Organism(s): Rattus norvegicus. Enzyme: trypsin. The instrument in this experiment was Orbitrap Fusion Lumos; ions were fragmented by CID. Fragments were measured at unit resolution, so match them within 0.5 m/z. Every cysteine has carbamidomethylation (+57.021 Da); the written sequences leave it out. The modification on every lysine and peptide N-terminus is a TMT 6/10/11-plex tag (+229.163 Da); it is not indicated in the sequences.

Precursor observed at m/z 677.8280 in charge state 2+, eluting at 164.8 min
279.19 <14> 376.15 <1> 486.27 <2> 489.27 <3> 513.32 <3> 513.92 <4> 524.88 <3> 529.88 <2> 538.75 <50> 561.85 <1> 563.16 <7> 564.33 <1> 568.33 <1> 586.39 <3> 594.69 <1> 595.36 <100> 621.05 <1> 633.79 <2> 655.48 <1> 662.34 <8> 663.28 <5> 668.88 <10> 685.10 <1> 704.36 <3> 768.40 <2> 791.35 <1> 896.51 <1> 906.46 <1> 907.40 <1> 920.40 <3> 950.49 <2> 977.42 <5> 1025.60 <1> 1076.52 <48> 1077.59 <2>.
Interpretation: GECQSEGVLF
Confidence: confident, 99%
PTMs: only the fixed ones
Chemical formula: C55[13C]4H92N13[15N]O20S
Calculated mass: 1353.6438 Da
Cleavages seen: 5 of 9
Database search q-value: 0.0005
Source protein: Hemopexin (Hpx, P20059)
Residues: 151-160
Organism: Rattus norvegicus
Measured neutral mass: 1353.641 Da
Termini: one end was not made by the enzyme
Assignments:
279.19  y2
668.88  precursor-H2O++
704.36  b4
791.35  b5
920.40  b6
977.42  b7
1076.52  b8
1077.59  b8 iso1